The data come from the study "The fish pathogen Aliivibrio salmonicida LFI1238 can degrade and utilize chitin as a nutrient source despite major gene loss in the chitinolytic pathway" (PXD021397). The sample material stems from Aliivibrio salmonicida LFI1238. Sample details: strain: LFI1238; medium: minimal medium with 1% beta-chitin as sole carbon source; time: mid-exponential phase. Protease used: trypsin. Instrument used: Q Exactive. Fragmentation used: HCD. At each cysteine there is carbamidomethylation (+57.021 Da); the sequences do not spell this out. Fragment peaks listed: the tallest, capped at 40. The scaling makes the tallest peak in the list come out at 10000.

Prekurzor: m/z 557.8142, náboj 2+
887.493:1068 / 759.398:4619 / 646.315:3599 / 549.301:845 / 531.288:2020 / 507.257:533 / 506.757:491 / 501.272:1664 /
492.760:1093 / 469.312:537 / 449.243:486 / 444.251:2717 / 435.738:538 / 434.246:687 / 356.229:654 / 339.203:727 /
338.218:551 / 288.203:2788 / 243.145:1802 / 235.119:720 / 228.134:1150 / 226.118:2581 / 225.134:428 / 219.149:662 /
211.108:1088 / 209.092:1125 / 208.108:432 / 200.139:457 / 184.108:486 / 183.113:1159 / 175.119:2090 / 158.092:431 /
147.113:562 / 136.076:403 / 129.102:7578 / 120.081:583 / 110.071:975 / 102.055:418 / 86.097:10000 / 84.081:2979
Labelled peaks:
y1 +R: 175.12
y2 +L: 288.20
y4 +NE: 531.29
y5 +D: 646.32
y6 +L: 759.40
y7 +K: 887.49
y7++: 444.25
y8++ +N: 501.27
b2 +IN: 228.13
b3 +K: 356.23
b4 +L: 469.31
y1-NH3: 158.09
y7-NH3++: 435.74
y8-NH3++: 492.76
b2-NH3: 211.11
b3-H2O: 338.22
b3-NH3: 339.20
a2: 200.14
precursor-NH3++: 549.30
internal NK: 243.15
imm K-NH3: 84.08
imm L/I: 86.10
imm E: 102.06
Sequence: INKLDNELR
Assignment confidence: high
Chemical formula: C47H83N15O16
Theoretical neutral mass: 1113.6142 Da
Mass error: -0.3 ppm
Intensity explained: 69%
Bond coverage: 7 of 8
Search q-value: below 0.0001
Protein's organism: Aliivibrio salmonicida
Residues the ladder does not order: N6-E7